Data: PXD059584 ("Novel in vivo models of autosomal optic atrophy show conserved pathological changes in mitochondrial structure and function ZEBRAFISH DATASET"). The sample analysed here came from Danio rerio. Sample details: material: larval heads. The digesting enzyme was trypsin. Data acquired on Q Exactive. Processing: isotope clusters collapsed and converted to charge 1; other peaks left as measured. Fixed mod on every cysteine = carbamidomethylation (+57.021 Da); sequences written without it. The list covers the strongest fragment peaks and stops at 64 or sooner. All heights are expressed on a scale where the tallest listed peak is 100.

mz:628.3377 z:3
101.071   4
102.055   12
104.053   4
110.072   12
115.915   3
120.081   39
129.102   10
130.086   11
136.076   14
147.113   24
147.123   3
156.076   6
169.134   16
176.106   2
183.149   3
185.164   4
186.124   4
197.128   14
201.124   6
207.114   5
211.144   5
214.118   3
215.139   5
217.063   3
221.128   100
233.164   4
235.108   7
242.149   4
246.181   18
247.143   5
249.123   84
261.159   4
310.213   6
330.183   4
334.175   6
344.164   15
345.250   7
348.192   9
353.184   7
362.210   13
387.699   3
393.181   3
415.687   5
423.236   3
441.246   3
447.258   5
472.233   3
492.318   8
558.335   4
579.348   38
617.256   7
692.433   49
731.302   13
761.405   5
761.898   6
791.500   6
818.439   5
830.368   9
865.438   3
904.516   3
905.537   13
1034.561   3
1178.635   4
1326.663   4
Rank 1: TFLPVM[Oxidation]SGENVLSFVVK - near certain
Chemical formula: C87H139N19O25S
Theoretical neutral mass: 1881.9910 Da
Species: Danio rerio
Labelled peaks:
102.06: imm(E)
104.05: imm(M)
120.08: imm(F)
129.10: y1-H2O
130.09: y1-NH3
147.11: y1
169.13: int(PV-CO)
183.15: int(LP-CO)
186.12: int(NV-CO)
197.13: int(PV)
201.12: int(LS)
207.11: int(SF-CO)
211.14: int(LP)
214.12: int(NV)
221.13: a2
233.16: int(FL-CO)
235.11: int(SF)
246.18: y2
247.14: int(FV)
249.12: b2
261.16: int(FL)
310.21: int(LPV)
330.18: int(LSF-H2O)
334.18: int(SFV)
344.16: int(PVM[Oxidation])
345.25: y3
348.19: int(LSF)
362.21: b3
441.25: b4-H2O
447.26: int(VLSF)
492.32: y4
558.34: b5
579.35: y5
617.26: int(PVM[Oxidation]SGE)
692.43: y6
761.41: y14++
791.50: y7
905.54: y8
1178.64: y11